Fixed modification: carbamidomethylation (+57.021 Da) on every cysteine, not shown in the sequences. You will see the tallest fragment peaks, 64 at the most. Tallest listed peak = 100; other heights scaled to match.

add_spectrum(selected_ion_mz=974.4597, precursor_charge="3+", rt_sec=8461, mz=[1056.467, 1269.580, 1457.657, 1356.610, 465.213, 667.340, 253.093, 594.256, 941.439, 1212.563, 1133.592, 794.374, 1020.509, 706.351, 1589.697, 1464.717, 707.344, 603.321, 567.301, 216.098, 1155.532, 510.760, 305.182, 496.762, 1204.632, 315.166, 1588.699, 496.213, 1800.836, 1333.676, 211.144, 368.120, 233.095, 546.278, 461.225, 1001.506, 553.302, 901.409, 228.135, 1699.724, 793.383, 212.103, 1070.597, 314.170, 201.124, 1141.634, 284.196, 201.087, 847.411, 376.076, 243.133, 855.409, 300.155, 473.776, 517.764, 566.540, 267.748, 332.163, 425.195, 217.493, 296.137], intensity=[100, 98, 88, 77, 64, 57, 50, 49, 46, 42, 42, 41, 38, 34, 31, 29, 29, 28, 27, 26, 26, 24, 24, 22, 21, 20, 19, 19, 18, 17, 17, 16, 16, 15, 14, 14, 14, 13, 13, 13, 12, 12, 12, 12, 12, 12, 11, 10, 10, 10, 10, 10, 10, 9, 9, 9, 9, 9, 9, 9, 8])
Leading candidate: DHDKPISQVLAEMTSGGVDFSLECTGK
Confidence in the match: almost certain
Modifications: only the fixed ones
Formula: C123H197N33O45S2
Matched intensity: 83%
Bond coverage: 22 of 26
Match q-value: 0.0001
From protein: Alcohol dehydrogenase 1-like (LOC115566408, A0A671WYC0)
Species: Sparus aurata
Neutral mass: 2920.357 Da
Peak identities: {"1056.47": "y9", "1269.58": "y12", "1457.66": "y14", "1356.61": "y13", "465.21": "y4", "667.34": "b12²⁺", "253.09": "b2", "594.26": "y5", "941.44": "y8", "1212.56": "y11", "1133.59": "b10", "794.37": "y7", "1020.51": "b9", "706.35": "b6", "1589.70": "y15+i", "1464.72": "b13", "707.34": "y6", "567.30": "b10²⁺", "216.10": "int SQ", "1155.53": "y10", "510.76": "b9²⁺", "305.18": "y3", "1204.63": "b11", "315.17": "int SQV", "1588.70": "y15", "496.21": "b4", "1333.68": "b12", "211.14": "int PI", "368.12": "b3", "233.10": "int MT", "461.23": "b8²⁺", "228.14": "int QV", "1699.72": "y16-H2O", "793.38": "b7", "314.17": "int LAE", "201.12": "int IS", "284.20": "int VLA", "201.09": "int AE", "243.13": "int LE", "855.41": "b16²⁺"}

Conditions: The sample was obtained from Sparus aurata. Recorded for this sample: material: liver; trial: overcrowding; time: 54 days. Proteins were subjected to digestion with trypsin. Data acquired on Q Exactive.